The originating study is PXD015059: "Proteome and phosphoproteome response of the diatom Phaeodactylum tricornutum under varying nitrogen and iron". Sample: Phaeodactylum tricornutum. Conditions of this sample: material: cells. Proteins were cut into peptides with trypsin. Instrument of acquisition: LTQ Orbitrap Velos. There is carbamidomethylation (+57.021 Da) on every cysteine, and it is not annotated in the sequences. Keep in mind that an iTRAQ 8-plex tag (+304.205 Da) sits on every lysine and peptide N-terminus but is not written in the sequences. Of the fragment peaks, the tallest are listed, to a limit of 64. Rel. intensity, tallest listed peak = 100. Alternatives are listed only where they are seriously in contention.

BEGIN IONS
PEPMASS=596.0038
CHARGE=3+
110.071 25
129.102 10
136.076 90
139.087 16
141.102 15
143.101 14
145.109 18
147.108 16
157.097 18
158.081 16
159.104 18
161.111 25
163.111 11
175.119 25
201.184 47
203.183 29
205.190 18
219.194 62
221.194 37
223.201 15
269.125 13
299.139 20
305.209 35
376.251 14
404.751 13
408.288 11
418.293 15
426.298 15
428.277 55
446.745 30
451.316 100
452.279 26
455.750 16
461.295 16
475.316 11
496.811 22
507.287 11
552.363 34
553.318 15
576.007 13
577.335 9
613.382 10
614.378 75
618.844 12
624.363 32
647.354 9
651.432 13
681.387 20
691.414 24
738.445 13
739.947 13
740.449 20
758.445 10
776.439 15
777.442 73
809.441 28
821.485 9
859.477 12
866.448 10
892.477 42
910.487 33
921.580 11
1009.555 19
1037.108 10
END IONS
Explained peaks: y1 at 451.316, y2 at 614.378, y3 at 777.442, b1 at 452.279, b3 at 624.363, b4 at 681.387, b5 at 809.441, b6 at 910.487, b7 at 1009.555, y4-NH3 at 859.477, b6-H2O at 892.477, Y immonium at 136.076, intact tag at 305.209
Suggested sequence: FTAGQTVYYK
P(correct): 99%
Other possibilities: nothing close
Mods: only the fixed ones | Calculated monoisotopic mass: 1784.9922 Da | From protein: Arf-GAP domain-containing protein (PTTT1_LOCUS2422, A0A8J9SMI8) | Organism: Phaeodactylum tricornutum | Residues the ladder does not order: T2-A3